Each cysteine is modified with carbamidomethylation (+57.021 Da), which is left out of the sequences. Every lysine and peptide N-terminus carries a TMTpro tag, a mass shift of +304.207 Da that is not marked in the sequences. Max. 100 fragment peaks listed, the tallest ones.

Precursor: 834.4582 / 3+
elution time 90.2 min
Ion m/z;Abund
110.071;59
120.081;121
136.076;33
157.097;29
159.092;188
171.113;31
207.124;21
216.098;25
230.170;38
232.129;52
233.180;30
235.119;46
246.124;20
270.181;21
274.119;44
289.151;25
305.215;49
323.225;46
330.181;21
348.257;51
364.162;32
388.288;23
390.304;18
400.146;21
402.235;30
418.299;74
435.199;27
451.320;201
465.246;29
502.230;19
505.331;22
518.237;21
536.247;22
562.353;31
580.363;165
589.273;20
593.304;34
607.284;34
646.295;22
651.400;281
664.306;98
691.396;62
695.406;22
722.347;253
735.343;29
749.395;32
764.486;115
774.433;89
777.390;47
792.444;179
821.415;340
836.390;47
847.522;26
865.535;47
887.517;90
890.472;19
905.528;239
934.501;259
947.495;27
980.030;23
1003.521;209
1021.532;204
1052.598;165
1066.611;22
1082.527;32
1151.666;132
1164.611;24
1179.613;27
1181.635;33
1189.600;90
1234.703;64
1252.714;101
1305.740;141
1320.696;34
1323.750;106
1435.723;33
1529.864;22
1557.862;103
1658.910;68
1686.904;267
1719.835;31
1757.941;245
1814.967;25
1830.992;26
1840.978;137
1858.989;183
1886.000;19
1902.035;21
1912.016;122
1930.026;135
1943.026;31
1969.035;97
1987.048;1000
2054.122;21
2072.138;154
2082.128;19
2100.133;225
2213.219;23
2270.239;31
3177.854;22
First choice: ISGETIFVTAPHEATAGIIGVN
Estimated confidence: 99%
Not ruled out: none in contention
Elemental formula: C106[13C]7H182N26[15N]2O35; Precursor error: +1.2 ppm; Bonds covered: 19 of 21; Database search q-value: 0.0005; Source protein: Clathrin heavy chain 1 (Cltc, P11442); Taxon: Rattus norvegicus; Cleavage: one end was not made by the enzyme; Residues the ladder does not order: P11-H12, V21-N22
Annotation:
immonium H	110.071
immonium F	120.081
internal GV	157.097
internal GI	171.113
internal PH-CO	207.124
y2	232.129
internal PH	235.119
internal IGV	270.181
y3	289.151
intact tag	305.215
internal PHE	364.162
a1	390.304
y4	402.235
b1	418.299
internal APHE	435.199
b2	505.331
internal PHEAT	536.247
b3	562.353
internal PHEATA	607.284
b4	691.396
b5-H2O	774.433
b5	792.444
b6-H2O	887.517
b6	905.528
b7	1052.598
b8	1151.666
b9-H2O	1234.703
b9	1252.714
b10-H2O	1305.740
b10	1323.750
a12	1529.864
b12	1557.862
a13	1658.910
b13	1686.904
b14	1757.941
a15	1830.992
b15-H2O	1840.978
b15	1858.989
a16	1902.035
b16-H2O	1912.016
b16	1930.026
b17-H2O	1969.035
b17	1987.048
a18	2072.138
b18-H2O	2082.128
b18	2100.133
b19	2213.219
b20	2270.239

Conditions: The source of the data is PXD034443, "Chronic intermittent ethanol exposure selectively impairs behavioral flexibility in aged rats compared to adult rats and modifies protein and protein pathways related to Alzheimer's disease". Sample organism: Rattus norvegicus. Sample details: material: hippocampus; time: aged (70 weeks old at start); tmt mix: ethanol gavage and water gavage rats; fraction: 3. The enzyme used for digestion was trypsin. Instrument used: Q Exactive HF.